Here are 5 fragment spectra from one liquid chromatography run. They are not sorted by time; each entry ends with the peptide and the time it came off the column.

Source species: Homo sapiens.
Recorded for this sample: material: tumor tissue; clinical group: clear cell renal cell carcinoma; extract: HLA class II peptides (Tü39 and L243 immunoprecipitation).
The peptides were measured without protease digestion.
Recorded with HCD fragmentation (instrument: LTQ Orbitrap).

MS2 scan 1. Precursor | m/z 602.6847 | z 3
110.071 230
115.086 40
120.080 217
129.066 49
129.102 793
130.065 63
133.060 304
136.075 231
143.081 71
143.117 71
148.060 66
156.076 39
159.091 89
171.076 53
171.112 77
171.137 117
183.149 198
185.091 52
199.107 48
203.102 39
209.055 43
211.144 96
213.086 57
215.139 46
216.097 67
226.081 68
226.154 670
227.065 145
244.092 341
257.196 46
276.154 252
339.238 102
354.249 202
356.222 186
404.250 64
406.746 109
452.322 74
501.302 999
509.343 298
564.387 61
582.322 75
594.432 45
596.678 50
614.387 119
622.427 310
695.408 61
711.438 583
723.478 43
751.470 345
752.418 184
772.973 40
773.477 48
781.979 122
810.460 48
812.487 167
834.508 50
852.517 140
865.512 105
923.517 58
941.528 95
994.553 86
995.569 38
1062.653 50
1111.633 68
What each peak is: LG-CO internal at 143.117; y1+ at 148.060; LG internal at 171.112; PL-CO internal at 183.149; TP internal at 199.107; PL internal at 211.144; a2+ at 216.097; b2-H2O+ at 226.081; PK internal at 226.154; b2-NH3+ at 227.065; b2+ at 244.092; KK internal at 257.196; y2+ at 276.154; PKL internal at 339.238; PKK internal at 354.249; y6++ at 356.222; y3+ at 404.250; y7++ at 406.746; PKLL internal at 452.322; y4+ at 501.302; PKLLG internal at 509.343; PLPKK internal at 564.387; b5+ at 582.322; prec-H2O+++ at 596.678; y5+ at 614.387; PKLLGI internal at 622.427; b6+ at 695.408; y6+ at 711.438; y14-H2O++ at 772.973; y14-H2O++ iso1 at 773.477; y14++ at 781.979; y7+ at 812.487; b8+ at 865.512; y8-H2O+ at 923.517; y8+ at 941.528; b9+ at 994.553; y10+ at 1111.633
Best match: DQPKLLGIETPLPKKE
Confidence: 99%
tR = 50.0 min

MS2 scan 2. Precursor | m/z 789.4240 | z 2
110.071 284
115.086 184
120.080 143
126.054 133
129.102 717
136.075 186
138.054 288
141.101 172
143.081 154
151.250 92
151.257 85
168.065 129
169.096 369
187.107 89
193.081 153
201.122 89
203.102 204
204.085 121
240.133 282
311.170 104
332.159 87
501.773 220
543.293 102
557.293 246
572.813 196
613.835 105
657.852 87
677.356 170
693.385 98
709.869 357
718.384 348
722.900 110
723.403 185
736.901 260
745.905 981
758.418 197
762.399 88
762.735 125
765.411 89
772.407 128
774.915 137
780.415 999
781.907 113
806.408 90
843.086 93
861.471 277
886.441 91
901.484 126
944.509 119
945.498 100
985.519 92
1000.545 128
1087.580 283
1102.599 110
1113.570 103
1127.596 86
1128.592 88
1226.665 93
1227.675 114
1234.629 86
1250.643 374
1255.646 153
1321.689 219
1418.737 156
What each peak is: a2+ at 115.086; imm. Y at 136.075; AP-CO internal at 141.101; b2+ at 143.081; AP internal at 169.096; y2+ at 193.081; LS internal at 201.122; b3+ at 240.133; b4+ at 311.170; PAY internal at 332.159; b11++ at 572.813; y6+ at 677.356; b13++ at 693.385; y13-NH3++ at 709.869; y13++ at 718.384; b14++ at 736.901; prec-H2O++ at 780.415; y8+ at 861.471; b9+ at 901.484; y9-NH3+ at 1000.545; y10-NH3+ at 1087.580; b11-NH3+ at 1127.596; b11-NH3+ iso1 at 1128.592; y11-NH3+ at 1250.643; b12-NH3+ at 1255.646; y12-NH3+ at 1321.689; y13-NH3+ at 1418.737
Best match: AAPAYSRALSRQLSS
Confidence: 99%
tR = 37.0 min

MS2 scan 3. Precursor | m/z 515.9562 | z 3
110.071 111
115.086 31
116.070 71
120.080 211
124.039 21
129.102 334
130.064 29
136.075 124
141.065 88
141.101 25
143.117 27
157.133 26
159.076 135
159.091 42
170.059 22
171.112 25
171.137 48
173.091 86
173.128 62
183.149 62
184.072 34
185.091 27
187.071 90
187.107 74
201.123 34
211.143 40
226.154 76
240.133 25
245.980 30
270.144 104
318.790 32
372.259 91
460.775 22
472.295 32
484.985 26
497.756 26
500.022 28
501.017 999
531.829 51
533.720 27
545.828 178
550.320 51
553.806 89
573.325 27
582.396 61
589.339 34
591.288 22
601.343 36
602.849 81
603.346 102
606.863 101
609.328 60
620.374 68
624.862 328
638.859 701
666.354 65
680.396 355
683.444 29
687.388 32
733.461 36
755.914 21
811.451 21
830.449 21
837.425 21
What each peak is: imm. F at 120.080; imm. Y at 136.075; a2+ at 159.076; y2+ at 173.091; b2+ at 187.071; y3+ at 270.144; y10++ at 550.320; b9++ at 553.806; b10++ at 603.346; y11++ at 606.863; b11++ at 638.859; y12++ at 680.396; b12++ at 687.388; y8+ at 830.449
Best match: GEFLLRYARVAPPG
Confidence: 99%
tR = 56.0 min

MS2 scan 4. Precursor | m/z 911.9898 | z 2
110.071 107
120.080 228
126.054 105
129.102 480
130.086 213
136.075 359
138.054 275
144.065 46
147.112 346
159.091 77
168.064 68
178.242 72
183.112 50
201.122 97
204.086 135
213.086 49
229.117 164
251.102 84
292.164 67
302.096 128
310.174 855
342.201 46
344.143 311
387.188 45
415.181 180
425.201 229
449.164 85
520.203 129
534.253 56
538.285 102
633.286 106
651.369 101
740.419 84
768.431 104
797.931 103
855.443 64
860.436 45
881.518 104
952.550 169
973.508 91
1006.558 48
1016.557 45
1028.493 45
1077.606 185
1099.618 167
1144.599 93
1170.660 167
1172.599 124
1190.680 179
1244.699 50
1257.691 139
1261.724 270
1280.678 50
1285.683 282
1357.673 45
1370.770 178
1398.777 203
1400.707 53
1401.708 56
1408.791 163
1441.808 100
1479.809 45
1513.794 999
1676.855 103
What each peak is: imm. F at 120.080; y1-H2O+ at 129.102; y1-NH3+ at 130.086; imm. Y at 136.075; y1+ at 147.112; a2+ at 201.122; b2+ at 229.117; y2-H2O+ at 292.164; DDA internal at 302.096; y2+ at 310.174; LLD internal at 342.201; b3+ at 344.143; a4+ at 387.188; b4+ at 415.181; y3+ at 425.201; DDAF internal at 449.164; y4+ at 538.285; b6+ at 633.286; y5+ at 651.369; y13++ at 740.419; y14++ at 797.931; y15++ at 855.443; b9+ at 973.508; y8+ at 1006.558; y9+ at 1077.606; a11+ at 1144.599; b11+ at 1172.599; y10+ at 1190.680; y11-NH3+ at 1244.699; a12+ at 1257.691; y11+ at 1261.724; b12+ at 1285.683; a13+ at 1370.770; b13+ at 1398.777; y12+ at 1408.791; b14+ at 1513.794; b15+ at 1676.855
Best match: IDDAFALARAQLLDYK
Confidence: 99%
tR = 70.2 min

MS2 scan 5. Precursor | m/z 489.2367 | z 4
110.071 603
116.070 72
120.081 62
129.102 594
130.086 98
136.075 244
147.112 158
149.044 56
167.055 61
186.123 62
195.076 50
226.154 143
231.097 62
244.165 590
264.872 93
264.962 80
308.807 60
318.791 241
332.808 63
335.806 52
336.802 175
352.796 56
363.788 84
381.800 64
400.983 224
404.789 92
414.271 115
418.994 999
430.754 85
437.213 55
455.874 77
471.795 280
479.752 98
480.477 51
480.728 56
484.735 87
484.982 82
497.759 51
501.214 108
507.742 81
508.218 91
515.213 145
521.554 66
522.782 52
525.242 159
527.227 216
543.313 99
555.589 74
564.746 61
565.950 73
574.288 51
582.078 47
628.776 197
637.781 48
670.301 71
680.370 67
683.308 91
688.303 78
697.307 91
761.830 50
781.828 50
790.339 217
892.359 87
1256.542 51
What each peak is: imm. H at 110.071; y1-H2O+ at 129.102; y1-NH3+ at 130.086; imm. Y at 136.075; y1+ at 147.112; y2-H2O+ at 226.154; a2+ at 231.097; y2+ at 244.165; y4+ at 414.271; HEGL internal at 437.213; prec-H2O++++ at 484.735; prec-NH3++++ at 484.982; b8-H2O++ at 515.213; y9++ at 522.782; b4-H2O+ at 525.242; y5+ at 543.313; b9-H2O++ at 564.746; y14+++ at 565.950; y10++ at 574.288; b10-H2O++ at 628.776; b10++ at 637.781; y6+ at 680.370; b5-H2O+ at 688.303; b11-H2O++ at 697.307; b12-H2O++ at 761.830; b6-NH3+ at 790.339; b7-H2O+ at 892.359; b10-H2O+ at 1256.542
Best match: EEQRYTCHVQHEGLPK
Confidence: 99%
tR = 25.6 min